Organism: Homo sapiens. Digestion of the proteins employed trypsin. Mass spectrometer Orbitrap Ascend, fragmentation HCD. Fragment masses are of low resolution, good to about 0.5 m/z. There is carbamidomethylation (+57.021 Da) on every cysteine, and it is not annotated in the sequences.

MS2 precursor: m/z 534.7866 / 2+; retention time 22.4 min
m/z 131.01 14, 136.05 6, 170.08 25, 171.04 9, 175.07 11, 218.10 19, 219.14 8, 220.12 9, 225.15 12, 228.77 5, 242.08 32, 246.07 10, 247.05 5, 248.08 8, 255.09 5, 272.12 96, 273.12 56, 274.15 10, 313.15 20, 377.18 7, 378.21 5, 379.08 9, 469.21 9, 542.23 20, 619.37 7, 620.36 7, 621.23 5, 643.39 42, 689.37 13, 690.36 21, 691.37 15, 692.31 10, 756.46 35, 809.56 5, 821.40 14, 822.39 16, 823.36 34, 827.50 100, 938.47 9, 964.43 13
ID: LQALTGNEGR(+10)
Certainty: 0.99
PTMs: a heavy SILAC label on R10 | Mass error: -1.2 ppm | Neutral mass: 1067.559 Da | Residues whose order the peaks leave open: L1-Q2, G6-R10
Annotated peaks:
  225.15 b2-NH3 or y2-NH3
  242.08 y2 or b2
  272.12 y5++
  313.15 b3
  379.08 y7++
  542.23 y5
  643.39 y6
  756.46 y7
  827.50 y8
  938.47 y9-NH3